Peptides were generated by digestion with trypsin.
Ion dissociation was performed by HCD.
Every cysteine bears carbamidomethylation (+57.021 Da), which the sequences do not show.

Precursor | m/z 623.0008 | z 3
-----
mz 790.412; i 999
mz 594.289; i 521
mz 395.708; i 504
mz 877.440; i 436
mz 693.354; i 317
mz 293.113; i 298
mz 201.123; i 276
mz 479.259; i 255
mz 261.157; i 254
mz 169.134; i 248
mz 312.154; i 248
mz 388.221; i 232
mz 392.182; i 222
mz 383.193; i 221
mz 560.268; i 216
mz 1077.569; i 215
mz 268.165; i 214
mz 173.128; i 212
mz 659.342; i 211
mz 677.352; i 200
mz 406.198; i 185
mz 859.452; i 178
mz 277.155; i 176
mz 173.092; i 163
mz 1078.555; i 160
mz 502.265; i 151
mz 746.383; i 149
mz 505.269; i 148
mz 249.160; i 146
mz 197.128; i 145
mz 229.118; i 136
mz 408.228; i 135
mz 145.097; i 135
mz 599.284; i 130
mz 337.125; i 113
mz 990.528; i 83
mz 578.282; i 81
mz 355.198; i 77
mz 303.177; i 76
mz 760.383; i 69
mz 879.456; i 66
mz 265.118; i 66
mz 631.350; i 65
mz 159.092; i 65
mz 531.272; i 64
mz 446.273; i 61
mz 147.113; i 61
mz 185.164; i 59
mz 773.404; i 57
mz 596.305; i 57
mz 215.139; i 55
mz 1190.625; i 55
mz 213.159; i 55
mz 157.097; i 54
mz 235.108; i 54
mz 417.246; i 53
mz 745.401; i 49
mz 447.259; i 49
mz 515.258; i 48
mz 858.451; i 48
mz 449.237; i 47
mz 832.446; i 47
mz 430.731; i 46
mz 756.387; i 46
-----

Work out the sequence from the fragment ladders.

The precursor ion (m/z 623.0008, charge 3+) has a neutral mass of 1865.981 Da.

y series, reading in from the C-terminus, initial value water plus a proton (19.018):
y1 147.113: +128.095 = K
y2 261.157: +114.044 = N
y3 408.228: +147.071 = F
y4 479.259: +71.031 = A
y5 594.289: +115.030 = D
y6 693.354: +99.065 = V
y7 790.412: +97.058 = P
y8 877.440: +87.028 = S
y9 990.528: +113.088 = L/I
y11 1190.625: +200.097 = a gap that could be A + E, or L/I + S, or T + V
From the last y ion to the intact peptide (MH+): 676.36 = an unread stretch

b series, reading in from the N-terminus, initial value a proton (1.007):
b2 173.092: +172.085 = a gap that could be A + T
b4 449.237: +276.145 = a gap that could be L/I + Y
b5 578.282: +129.045 = E
b6 677.352: +99.070 = V
b ion 1077.569: +400.217 = an unread stretch

These singly charged ions give only part of the sequence: [gap 172.085][gap 276.145]EV[gap 200.097]LSPVDAFNK. L is written for L/I.

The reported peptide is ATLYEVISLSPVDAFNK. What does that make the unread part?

AT weighs 172.085, for the gap of 172.085.
LY weighs 276.147, for the gap of 276.145.
IS weighs 200.116, for the gap of 200.097.
The peptide's calculated mass is 1865.977 Da.

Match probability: 99%
Assignments: a2 (145.097) | y1 (147.113) | int PV-CO (169.134) | b2 (173.092) | int IS-CO (173.128) | int VI-CO (185.164) | int PV (197.128) | int IS (201.123) | int VI (213.159) | int TL (215.139) | int EV (229.118) | int LY-CO (249.160) | y2 (261.157) | int YE-CO (265.118) | b3-H2O (268.165) | int LY (277.155) | int YE (293.113) | int PVD (312.154) | int PVDA (383.193) | int YEV (392.182) | y7 2+ (395.708) | int LYE (406.198) | y3 (408.228) | b4 (449.237) | y4 (479.259) | b5-H2O (560.268) | b5 (578.282) | y5 (594.289) | b6-H2O (659.342) | b6 (677.352) | y6 (693.354) | y7 (790.412) | b8-H2O (859.452) | y8 (877.440) | y9 (990.528) | b10 (1077.569) | y11 (1190.625)